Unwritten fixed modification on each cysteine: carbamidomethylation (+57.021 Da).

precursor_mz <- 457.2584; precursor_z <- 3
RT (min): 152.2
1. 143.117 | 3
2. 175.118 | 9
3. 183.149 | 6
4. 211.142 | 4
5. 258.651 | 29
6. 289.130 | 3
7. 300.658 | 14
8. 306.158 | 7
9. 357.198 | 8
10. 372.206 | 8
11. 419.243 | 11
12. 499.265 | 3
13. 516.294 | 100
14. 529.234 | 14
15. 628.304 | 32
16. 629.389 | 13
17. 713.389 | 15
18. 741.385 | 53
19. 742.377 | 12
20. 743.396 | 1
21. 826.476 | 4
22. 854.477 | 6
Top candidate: AGRDEVLLPLMR 0.99
Modifications: none
Molecular formula: C59H104N18O17S
Calculated monoisotopic mass: 1368.7548 Da
Intensity explained: 83%
Source protein: Adenylosuccinate lyase (purB, Q88FR7)
Precursor neutral mass: 1368.753 Da
Fragment annotation:
1. 143.117 | 3 <?>
2. 175.118 | 9 <y1>
3. 183.149 | 6 <int(LP-28)>
4. 211.142 | 4 <int(LP)>
5. 258.651 | 29 <y4^2+>
6. 289.130 | 3 <y2-17>
7. 300.658 | 14 <?>
8. 306.158 | 7 <y2>
9. 357.198 | 8 <?>
10. 372.206 | 8 <?>
11. 419.243 | 11 <y3>
12. 499.265 | 3 <y4-17>
13. 516.294 | 100 <y4>
14. 529.234 | 14 <b5>
15. 628.304 | 32 <b6>
16. 629.389 | 13 <?>
17. 713.389 | 15 <a7>
18. 741.385 | 53 <b7>
19. 742.377 | 12 <?>
20. 743.396 | 1 <?>
21. 826.476 | 4 <a8>
22. 854.477 | 6 <b8>

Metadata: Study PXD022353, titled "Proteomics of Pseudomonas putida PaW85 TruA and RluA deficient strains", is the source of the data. The sample was sourced from Pseudomonas putida KT2440. Sample details: strain: PaW85 (KT2440 isogenic); material: whole cells; genotype: wild type; medium: M9 glucose + casamino acids; time: mid-log phase. Proteins were cut into peptides with trypsin. Instrument: LTQ Orbitrap XL.